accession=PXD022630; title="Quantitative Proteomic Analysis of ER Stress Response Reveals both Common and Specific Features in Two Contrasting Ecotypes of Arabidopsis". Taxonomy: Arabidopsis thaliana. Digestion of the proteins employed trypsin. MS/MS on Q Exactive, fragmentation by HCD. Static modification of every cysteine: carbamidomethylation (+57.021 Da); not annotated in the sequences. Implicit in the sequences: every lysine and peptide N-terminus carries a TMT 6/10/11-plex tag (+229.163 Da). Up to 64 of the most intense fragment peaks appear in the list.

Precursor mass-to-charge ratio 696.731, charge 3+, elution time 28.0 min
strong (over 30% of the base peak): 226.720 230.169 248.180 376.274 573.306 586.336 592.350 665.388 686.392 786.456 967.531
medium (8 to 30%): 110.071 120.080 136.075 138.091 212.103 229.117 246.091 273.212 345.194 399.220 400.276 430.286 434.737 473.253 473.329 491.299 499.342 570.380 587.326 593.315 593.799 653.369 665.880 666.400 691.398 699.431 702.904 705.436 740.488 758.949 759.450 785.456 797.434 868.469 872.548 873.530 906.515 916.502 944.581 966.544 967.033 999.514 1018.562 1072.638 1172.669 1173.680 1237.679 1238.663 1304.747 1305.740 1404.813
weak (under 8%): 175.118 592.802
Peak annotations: 376.274 is y1+ | 473.329 is y2+ | 872.548 is y6+ | 1172.669 is y9+ | 345.194 is b1+ | 573.306 is b3+ | 686.392 is b4+ | 785.456 is b5+ | 916.502 is b6+ | 699.431 is y4-NH3+ | 430.286 is a2+ | 230.169 is intact tag
Hits:
#1 DIDLVMTQAGVSRPK, 99%
Modified residues: only the fixed ones
Elemental formula: C85[13C]8H160N22[15N]2O27S
Theoretical neutral mass: 2087.1815 Da
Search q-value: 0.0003
Neutral mass: 2087.171 Da
Probable co-eluting peptide: QDLPNAMNAAEITDK, charge 3, m/z 697.04; its peaks: 473.253 is b2+ | 491.299 is y2+ | 586.336 is b3+ | 592.350 is y3+ | 705.436 is y4+ | 797.434 is b5+ | 868.469 is b6+ | 999.514 is b7+